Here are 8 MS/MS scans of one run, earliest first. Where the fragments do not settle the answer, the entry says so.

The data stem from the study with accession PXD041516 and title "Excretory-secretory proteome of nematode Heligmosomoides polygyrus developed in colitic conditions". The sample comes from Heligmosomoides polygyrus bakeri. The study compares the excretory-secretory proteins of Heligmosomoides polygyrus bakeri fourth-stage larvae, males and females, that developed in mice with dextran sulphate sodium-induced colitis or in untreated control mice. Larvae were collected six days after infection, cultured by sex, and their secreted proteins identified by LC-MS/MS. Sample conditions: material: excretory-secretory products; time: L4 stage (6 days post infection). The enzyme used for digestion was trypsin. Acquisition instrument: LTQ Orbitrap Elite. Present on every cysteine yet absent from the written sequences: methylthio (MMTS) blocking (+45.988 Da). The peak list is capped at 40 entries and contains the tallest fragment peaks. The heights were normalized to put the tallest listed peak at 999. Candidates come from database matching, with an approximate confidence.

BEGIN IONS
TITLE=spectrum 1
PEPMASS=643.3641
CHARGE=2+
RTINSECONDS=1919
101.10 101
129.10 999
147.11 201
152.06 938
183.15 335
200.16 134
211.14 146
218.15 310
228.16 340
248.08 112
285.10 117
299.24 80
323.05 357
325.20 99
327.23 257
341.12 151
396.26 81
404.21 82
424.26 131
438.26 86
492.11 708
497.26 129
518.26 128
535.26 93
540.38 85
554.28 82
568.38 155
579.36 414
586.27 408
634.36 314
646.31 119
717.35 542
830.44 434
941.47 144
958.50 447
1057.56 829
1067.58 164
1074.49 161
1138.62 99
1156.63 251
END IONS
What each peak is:
mz,ion
129.10,y1-H2O
147.11,y1
218.15,y2
404.21,y4
518.26,y5
646.31,y6
717.35,y7
830.44,y8
941.47,y9-NH3
958.50,y9
1057.56,y10
Proposed peptide: KPVQIAQNGEAK isolated at M+3 (prob. 0.99)
From protein: Plasmid stabilization protein (HPBE_LOCUS12266, A0A183FVD7); Order not shown by the fragments: K1-P2, G9-E10

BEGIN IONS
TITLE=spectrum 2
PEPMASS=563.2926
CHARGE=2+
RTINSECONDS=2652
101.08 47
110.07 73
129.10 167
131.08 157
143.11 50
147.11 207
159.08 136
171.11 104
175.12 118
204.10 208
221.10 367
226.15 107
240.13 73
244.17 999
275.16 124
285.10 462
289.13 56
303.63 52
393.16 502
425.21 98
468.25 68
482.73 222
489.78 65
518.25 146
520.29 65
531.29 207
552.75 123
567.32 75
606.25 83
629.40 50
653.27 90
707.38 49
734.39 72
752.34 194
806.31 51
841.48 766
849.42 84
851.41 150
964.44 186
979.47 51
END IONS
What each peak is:
mz,ion
110.07,immonium H
129.10,y1-H2O
147.11,y1
221.10,b2-CH4SO
285.10,b2
468.25,int PDGVV
489.78,y9++
531.29,precursor-CH4SO++
629.40,y6
653.27,b6
752.34,b7
841.48,y8
851.41,b8
979.47,b9
Proposed peptide: M[Oxidation]HPDGVVVQK (prob. 0.85)
From protein: SnoaL-like domain-containing protein (HPBE_LOCUS351, A0A183F2I9); Order not shown by the fragments: P3-D4, G5-V6

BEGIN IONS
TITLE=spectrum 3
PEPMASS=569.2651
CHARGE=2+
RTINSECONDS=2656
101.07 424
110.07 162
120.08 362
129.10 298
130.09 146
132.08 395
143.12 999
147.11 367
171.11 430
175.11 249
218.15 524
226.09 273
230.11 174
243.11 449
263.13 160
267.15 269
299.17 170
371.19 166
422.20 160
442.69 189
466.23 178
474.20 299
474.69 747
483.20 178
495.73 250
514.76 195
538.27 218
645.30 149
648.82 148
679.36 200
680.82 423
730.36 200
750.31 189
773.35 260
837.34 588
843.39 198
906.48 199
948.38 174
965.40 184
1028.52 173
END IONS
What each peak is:
mz,ion
101.07,immonium Q
110.07,immonium H
130.09,y1-NH3
143.12,a2
147.11,y1
299.17,b3
474.20,y8-H2O++
474.69,y8-NH3++
483.20,y8++
750.31,y6
773.35,y7-CH4SO
837.34,y7
948.38,y8-NH3
965.40,y8
Proposed peptide: GLQSCAM[Oxidation]HVK isolated at M+2 (prob. 0.45)

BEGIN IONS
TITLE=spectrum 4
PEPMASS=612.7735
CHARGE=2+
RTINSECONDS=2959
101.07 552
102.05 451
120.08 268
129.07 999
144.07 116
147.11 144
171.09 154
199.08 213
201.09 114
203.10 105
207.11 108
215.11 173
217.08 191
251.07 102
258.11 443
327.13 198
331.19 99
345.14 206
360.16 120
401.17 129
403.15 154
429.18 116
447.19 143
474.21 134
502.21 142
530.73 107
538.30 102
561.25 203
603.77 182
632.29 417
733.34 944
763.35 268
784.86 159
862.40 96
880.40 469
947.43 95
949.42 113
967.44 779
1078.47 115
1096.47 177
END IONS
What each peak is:
mz,ion
101.07,a2
120.08,immonium F
258.11,b3
401.17,int ADDV
603.77,precursor-H2O++
763.35,y7
949.42,y9-H2O
967.44,y9
1078.47,y10-H2O
1096.47,y10
Proposed peptide: GAEGFSADDVQ[Deamidated]K (prob. 0.50)

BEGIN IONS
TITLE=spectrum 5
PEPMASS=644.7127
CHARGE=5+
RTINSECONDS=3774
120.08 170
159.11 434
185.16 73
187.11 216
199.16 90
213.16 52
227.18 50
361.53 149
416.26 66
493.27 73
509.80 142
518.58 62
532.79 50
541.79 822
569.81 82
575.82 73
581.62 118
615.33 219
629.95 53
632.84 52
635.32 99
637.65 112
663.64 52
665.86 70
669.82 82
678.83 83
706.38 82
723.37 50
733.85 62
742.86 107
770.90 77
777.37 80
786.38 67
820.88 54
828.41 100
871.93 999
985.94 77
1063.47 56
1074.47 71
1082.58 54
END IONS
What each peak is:
mz,ion
120.08,immonium F
361.53,y10+++
416.26,y4
493.27,y9++
509.80,y10-CH4SO++
532.79,y10-H2O++
541.79,y10++
615.33,y11++
629.95,b17+++
635.32,b11++
663.64,b18+++
669.82,b12-H2O++
678.83,b12++
723.37,y13++
733.85,b13-H2O++
742.86,b13++
777.37,b14-H2O++
786.38,b14++
820.88,b15-H2O++
985.94,b18-H2O++
1082.58,y10
Proposed peptide: KPVHPNDHVNMSQSSNDTFPTAM[Oxidation]HIAVAR isolated at M+2 (prob. 0.85)
From protein: fumarate hydratase (HPBE_LOCUS767, A0A183F3M4); Order not shown by the fragments: K1-M11, S15-N16, T21-I25, A26-R29

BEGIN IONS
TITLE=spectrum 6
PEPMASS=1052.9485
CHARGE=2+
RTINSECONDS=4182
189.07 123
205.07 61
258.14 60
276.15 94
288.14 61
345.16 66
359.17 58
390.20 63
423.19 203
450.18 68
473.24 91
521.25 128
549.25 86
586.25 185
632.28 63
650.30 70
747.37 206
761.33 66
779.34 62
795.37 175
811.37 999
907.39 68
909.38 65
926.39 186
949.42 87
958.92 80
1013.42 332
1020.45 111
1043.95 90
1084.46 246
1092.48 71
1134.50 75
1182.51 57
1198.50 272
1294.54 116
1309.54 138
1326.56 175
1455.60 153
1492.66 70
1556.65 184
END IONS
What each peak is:
mz,ion
189.07,b2
276.15,y2
288.14,b3
345.16,b4
423.19,y3
521.25,a6
549.25,b6
586.25,y4
632.28,b7-H2O
650.30,b7
747.37,y6-CH4SO
761.33,b8-H2O
779.34,b8
811.37,y6
907.39,b9
909.38,y16++
926.39,y7
949.42,y8-CH4SO
958.92,y17++
1013.42,y8
1043.95,precursor-H2O++
1084.46,y9
1092.48,b11
1134.50,y10-CH4SO
1198.50,y10
1294.54,b13
1309.54,y11-NH3
1326.56,y11
1455.60,y12
1492.66,y13-CH4SO
1556.65,y13
Proposed peptide: GMVGGFTEQNASDPQYM[Oxidation]EK (prob. 0.99)
From protein: Cysteine protease inhibitor (CPI, L0HAX6); Order not shown by the fragments: G1-M2, G5-F6, P14-Q15, E18-K19

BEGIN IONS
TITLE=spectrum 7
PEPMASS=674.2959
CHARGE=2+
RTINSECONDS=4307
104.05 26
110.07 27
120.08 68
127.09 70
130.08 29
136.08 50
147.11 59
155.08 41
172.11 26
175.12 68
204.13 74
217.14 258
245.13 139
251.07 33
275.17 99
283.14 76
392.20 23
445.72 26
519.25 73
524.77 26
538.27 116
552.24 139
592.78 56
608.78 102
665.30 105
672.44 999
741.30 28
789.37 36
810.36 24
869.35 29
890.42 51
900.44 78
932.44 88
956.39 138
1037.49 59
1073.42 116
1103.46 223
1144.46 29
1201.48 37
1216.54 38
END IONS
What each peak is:
mz,ion
104.05,immonium M
120.08,immonium F
147.11,y1
217.14,a2
245.13,b2
275.17,y3
392.20,b3
552.24,y10++
608.78,y11++
665.30,precursor-H2O++
741.30,y7
869.35,y8
956.39,y9
1073.42,b9
1103.46,y10
1144.46,b10
1201.48,b11
1216.54,y11
Proposed peptide: MLFSQEAEDAGK with a sodium ion in place of a proton (+21.982 Da); the site is not settled (prob. 0.90)

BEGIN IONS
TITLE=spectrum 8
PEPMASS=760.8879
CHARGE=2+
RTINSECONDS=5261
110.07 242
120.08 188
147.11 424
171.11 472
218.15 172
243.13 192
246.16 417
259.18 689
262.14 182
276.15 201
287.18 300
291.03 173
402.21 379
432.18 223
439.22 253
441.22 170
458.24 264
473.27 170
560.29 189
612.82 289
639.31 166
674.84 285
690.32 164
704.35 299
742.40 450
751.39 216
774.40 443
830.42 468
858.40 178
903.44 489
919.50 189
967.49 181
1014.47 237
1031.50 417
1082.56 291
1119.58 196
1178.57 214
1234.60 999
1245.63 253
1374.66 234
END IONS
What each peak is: none made
Proposed peptide: unidentified